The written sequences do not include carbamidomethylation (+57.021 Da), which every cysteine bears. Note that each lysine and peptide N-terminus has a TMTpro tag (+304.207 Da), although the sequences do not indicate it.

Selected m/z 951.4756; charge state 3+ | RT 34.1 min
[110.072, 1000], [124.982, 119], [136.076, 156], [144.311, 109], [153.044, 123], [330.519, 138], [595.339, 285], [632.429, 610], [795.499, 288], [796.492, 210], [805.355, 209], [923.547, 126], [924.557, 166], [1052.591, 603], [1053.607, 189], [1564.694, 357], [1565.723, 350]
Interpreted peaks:
110.072: imm(H)
136.076: imm(Y)
595.339: b7++
632.429: b3+
795.499: b4+
805.355: y7+
923.547: b5+
1052.591: b6+
1564.694: y16+
Best hit: TLLYQEHVPTSSASAGTPMEASDR
Estimated confidence: probable, 90%
Precursor mass error: +2.3 ppm
Bonds covered: 7 of 23
Protein: Serine/threonine-protein kinase WNK2 (Wnk2, Q3UH66)
Location: 1514-1537
Observed mass: 2851.405 Da
Order not fixed by the main ion series: T1-L3, P9-T17, P18-R24

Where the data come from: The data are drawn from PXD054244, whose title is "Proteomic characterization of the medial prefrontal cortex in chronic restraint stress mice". The sample material stems from Mus musculus. Sample details: material: medial prefrontal cortex. Cleavage enzyme: trypsin. Spectra from Orbitrap Fusion Lumos.